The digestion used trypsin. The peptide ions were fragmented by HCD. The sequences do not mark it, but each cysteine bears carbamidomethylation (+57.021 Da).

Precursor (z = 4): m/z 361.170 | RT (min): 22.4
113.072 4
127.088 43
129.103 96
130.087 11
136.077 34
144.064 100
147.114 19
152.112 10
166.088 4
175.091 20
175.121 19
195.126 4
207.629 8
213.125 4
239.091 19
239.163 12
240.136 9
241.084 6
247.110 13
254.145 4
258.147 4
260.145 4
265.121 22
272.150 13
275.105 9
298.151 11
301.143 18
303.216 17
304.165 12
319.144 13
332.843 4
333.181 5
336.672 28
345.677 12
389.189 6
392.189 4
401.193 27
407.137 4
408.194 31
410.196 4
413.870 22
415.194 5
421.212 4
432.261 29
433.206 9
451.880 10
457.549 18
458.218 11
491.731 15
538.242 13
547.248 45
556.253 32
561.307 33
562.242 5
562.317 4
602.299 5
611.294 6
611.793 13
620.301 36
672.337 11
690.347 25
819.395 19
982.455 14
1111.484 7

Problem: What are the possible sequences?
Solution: AMKEYEEEERK, highly likely, 90%

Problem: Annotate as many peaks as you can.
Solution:
129.103  y1-H2O
130.087  y1-NH3
136.077  imm. Y
147.114  y1
152.112  y2²⁺
175.091  a2
207.629  y3-H2O²⁺
240.136  int KE-H2O
258.147  int KE
260.145  int MK
272.150  y4-H2O²⁺
303.216  y2
336.672  y5-H2O²⁺
345.677  y5²⁺
389.189  int MKE
401.193  y6-H2O²⁺
410.196  y6²⁺
413.870  y9³⁺
415.194  int EER
421.212  int KEY
432.261  y3
457.549  y10³⁺
491.731  y7²⁺
547.248  y8-H2O²⁺
556.253  y8²⁺
561.307  y4
611.294  y9-H2O²⁺
611.793  y9-NH3²⁺
620.301  y9²⁺
672.337  y5-H2O
690.347  y5
819.395  y6
982.455  y7